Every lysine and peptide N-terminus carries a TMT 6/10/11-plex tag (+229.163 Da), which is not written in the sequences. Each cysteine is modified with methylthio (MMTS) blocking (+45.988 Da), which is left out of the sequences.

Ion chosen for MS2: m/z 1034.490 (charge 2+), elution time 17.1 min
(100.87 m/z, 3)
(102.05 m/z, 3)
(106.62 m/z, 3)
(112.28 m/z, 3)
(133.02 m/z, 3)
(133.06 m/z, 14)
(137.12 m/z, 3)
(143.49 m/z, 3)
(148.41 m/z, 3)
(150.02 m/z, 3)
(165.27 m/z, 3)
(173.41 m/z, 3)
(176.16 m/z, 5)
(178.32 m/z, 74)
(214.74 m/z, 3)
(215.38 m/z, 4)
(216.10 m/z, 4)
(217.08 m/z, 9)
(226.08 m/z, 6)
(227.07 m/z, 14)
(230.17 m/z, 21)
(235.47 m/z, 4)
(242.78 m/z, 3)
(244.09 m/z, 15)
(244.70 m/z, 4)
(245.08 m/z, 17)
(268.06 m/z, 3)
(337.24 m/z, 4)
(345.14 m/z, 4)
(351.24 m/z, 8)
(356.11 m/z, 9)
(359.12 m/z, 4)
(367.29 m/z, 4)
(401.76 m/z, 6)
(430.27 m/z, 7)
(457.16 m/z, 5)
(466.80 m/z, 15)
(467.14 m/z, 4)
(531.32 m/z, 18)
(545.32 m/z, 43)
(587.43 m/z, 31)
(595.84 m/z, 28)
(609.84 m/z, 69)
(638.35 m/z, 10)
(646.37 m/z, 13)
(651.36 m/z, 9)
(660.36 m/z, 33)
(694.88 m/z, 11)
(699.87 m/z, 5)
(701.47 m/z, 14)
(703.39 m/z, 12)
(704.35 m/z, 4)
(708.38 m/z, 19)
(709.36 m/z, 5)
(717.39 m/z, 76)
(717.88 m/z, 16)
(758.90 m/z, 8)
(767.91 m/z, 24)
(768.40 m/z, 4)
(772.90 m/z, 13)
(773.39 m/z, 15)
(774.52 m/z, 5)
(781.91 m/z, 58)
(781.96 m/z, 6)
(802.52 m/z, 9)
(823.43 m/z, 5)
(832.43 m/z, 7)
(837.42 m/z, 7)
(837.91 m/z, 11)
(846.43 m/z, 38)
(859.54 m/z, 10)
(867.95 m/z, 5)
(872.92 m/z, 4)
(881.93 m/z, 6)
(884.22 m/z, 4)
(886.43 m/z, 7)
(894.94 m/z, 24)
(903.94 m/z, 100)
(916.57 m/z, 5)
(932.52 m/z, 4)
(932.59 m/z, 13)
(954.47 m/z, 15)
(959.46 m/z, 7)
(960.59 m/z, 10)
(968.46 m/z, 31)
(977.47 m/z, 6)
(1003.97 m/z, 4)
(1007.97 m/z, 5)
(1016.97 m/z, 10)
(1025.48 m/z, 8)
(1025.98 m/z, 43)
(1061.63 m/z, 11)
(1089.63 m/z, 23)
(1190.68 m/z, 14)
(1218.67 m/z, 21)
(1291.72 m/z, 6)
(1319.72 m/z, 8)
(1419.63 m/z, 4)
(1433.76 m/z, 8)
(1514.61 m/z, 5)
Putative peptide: KNTGTEETNEEDEN
P(correct): 0.99
Modifications: only the fixed ones; Molecular formula: C77[13C]8H136N20[15N]2O37; Monoisotopic mass: 2066.9646 Da; Explained intensity: 61%; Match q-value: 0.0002; Protein match: Guanylate cyclase soluble subunit beta-1 (Gucy1b1, O54865); Protein's organism: Mus musculus; Residues whose order the peaks leave open: none
Peaks accounted for: 133.06: y1, 587.43: b1, 701.47: b2, 802.52: b3, 859.54: b4, 960.59: b5, 1089.63: b6, 1218.67: b7, 609.84: b7++, 1319.72: b8, 660.36: b8++, 1433.76: b9, 717.39: b9++, 781.91: b10++, 846.43: b11++, 903.94: b12++, 968.46: b13++, 244.09: y2-H2O, 245.08: y2-NH3, 359.12: y3-H2O, 651.36: b8-H2O++, 708.38: b9-H2O++, 772.90: b10-H2O++, 773.39: b10-NH3++, 837.42: b11-H2O++, 837.91: b11-NH3++, 894.94: b12-H2O++, 959.46: b13-H2O++, 774.52: a3, 932.59: a5, 1061.63: a6, 1190.68: a7, 1291.72: a8, 1025.48: parent-H2O++, 1025.98: parent-NH3++, 216.10: internal-NT, 345.14: internal-ETN, 102.05: immonium E, 230.17: cleaved tag

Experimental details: Derived from Mus musculus. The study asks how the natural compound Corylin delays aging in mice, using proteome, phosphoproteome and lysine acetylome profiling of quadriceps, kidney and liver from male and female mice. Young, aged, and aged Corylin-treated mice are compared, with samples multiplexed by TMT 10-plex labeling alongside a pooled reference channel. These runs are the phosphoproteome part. Sample conditions: strain: C57BL/6J; material: quadriceps muscle; extract: TiO2 phosphopeptide enrichment (acetyl-lysine flow-through); sex: male; mixed groups: young, aged, aged + Corylin, pooled reference. Proteins were digested with trypsin. Mass spectrometer used: Orbitrap Fusion Lumos.